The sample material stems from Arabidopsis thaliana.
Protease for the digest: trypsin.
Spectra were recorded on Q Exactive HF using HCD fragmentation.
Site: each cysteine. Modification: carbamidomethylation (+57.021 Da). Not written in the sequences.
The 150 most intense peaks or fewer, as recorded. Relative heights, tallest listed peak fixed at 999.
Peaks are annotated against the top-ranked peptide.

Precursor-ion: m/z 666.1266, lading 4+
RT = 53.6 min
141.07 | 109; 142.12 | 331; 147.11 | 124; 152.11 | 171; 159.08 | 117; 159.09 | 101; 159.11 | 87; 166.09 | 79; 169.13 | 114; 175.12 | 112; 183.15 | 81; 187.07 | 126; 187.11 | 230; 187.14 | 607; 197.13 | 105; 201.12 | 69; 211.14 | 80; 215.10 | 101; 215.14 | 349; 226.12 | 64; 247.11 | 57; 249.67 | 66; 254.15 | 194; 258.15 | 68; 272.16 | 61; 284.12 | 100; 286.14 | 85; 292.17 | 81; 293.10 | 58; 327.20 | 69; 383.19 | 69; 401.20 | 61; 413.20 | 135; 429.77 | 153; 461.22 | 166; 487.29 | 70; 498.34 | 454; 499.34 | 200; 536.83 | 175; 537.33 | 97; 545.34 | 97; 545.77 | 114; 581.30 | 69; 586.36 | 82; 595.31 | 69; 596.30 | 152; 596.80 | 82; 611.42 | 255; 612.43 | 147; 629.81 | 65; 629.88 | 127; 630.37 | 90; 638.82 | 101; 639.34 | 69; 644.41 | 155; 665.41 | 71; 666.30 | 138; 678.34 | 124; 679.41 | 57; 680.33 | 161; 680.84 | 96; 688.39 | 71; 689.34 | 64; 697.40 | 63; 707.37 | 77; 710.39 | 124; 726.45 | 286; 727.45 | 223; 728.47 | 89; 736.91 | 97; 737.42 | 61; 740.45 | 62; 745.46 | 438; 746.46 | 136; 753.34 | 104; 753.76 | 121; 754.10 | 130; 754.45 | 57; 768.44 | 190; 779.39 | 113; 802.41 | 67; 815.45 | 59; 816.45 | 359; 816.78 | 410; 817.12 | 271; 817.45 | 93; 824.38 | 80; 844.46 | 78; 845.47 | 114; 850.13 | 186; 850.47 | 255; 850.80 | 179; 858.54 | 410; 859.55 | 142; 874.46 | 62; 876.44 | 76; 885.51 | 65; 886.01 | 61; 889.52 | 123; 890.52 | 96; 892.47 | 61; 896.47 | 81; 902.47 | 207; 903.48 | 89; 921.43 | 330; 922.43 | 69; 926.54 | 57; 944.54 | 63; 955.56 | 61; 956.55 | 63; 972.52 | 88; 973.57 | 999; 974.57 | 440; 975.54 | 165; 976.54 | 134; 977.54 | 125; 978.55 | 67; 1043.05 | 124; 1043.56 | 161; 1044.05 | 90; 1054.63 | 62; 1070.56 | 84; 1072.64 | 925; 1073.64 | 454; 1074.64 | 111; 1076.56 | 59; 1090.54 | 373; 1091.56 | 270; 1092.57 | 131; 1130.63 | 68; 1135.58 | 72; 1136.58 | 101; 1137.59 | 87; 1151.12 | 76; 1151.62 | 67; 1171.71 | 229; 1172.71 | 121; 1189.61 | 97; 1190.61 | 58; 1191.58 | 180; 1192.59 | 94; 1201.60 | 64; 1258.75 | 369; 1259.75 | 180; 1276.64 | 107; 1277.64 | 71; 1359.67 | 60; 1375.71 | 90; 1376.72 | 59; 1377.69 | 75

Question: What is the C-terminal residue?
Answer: K, that is, lysine.

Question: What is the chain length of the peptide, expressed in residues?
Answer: Peptide length = 24 residues.

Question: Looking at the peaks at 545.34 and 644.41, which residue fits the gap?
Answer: They sit 99.07 apart, and that matches valine (V) (residue mass 99.07).

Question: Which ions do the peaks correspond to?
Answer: 147.11 is y1 +K, 545.34 is y4 +RLE, 644.41 is y5 +V, 745.46 is y6 +T, 858.54 is y7 +L, 429.77 is y7^2, 973.57 is y8 +D, 487.29 is y8^2, 1072.64 is y9 +V, 536.83 is y9^2, 1171.71 is y10 +V, 586.36 is y10^2, 1258.75 is y11 +S, 629.88 is y11^2, 679.41 is y12^2 +V, 736.91 is y13^2 +D, 885.51 is y16^2 +PTV, 753.76 is y20^3, 816.45 is y22^3 +GM, 850.13 is y23^3 +T, 215.14 is b2 +LT, 272.16 is b3 +G, 892.47 is b8, 902.47 is b17^2, 258.15 is y2-H2O, 955.56 is y8-H2O, 956.55 is y8-NH3, 1054.63 is y9-H2O, 926.54 is y17-NH3^2, 197.13 is b2-H2O, 254.15 is b3-H2O, 874.46 is b8-H2O, 187.14 is a2, 141.07 is int. TG-H2O, 159.08 is int. TG, 159.11 is int. VS-CO, 187.11 is int. VS, 201.12 is int. TV, 215.10 is int. VD, 401.20 is int. VDVS, 413.20 is int. PTVD, 537.33 is y9^2 iso1, 630.37 is y11^2 iso1, 737.42 is y13^2 iso1, 746.46 is y6 iso1, 754.10 is y20^3 iso1, 816.78 is y22^3 iso1, 817.12 is y22^3 iso2, 817.45 is y22^3 iso3, 850.47 is y23^3 iso1, 850.80 is y23^3 iso2, 859.55 is y7 iso1, 886.01 is y16^2 iso1, 974.57 is y8 iso1, 1073.64 is y9 iso1, 1074.64 is y9 iso2, 1172.71 is y10 iso1, 1259.75 is y11 iso1

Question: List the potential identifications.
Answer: LTGMSFRVPTVDVSVVDLTVRLEK, probability 99%

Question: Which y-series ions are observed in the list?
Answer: y1, y4, y5, y6, y7, y8, y9, y10, y11, y12, y13, y16, y20, y22 and y23.

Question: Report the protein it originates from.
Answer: Glyceraldehyde-3-phosphate dehydrogenase GAPC2, cytosolic (GAPC2, Q9FX54), residues 232 to 255 (not unique: other genes encoding it, 6).

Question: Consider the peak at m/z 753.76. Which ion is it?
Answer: The peak at m/z 753.76 is y20^3: the last 20 residues (SFRVPTVDVSVVDLTVRLEK), charge 3+.

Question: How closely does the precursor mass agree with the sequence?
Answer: theoretical_mz=666.1216; error=+7.6 ppm.